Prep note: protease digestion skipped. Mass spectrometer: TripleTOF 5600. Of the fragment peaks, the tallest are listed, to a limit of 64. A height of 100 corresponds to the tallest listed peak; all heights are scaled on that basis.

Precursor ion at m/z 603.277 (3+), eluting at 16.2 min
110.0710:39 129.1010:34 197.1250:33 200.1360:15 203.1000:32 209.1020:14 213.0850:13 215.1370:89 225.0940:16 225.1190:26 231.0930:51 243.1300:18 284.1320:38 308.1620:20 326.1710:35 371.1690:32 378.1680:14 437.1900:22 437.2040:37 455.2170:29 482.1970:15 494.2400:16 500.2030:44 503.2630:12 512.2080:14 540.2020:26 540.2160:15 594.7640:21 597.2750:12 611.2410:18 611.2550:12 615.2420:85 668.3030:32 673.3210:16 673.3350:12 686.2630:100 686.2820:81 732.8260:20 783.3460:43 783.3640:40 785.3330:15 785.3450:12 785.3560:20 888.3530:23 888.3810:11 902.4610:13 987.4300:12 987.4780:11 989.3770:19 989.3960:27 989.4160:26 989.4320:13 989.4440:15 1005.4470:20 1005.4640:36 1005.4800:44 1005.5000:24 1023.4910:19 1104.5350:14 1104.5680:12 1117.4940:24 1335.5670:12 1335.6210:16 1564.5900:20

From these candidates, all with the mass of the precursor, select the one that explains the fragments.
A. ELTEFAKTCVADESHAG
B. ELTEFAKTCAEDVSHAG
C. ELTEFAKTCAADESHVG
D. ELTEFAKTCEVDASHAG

The answer is A. Matched b and y ions per candidate: 17 for A, 13 for B, 11 for C and 13 for D.

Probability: 99%
Fragment annotation: 110.0710 imm. H, 200.1360 int. AK, 203.1000 int. TE-CO, 209.1020 int. HA, 213.0850 int. TE-H2O, 215.1370 a2, 225.0940 int. SH, 225.1190 b2-H2O, 231.0930 int. TE, 243.1300 b2, 284.1320 y3, 326.1710 b3-H2O, 371.1690 y4, 378.1680 int. TEF, 455.2170 b4-H2O, 482.1970 y5-H2O, 500.2030 y5, 594.7640 y12++, 597.2750 b11++, 615.2420 y6, 668.3030 y13++, 673.3210 b6-H2O, 686.2820 y7, 732.8260 y14++, 783.3460 y15++, 785.3450 y8, 888.3530 y9, 902.4610 b8-H2O, 989.3960 y10, 1005.4640 b9-H2O, 1023.4910 b9, 1104.5350 b10-H2O, 1117.4940 y11, 1335.6210 y13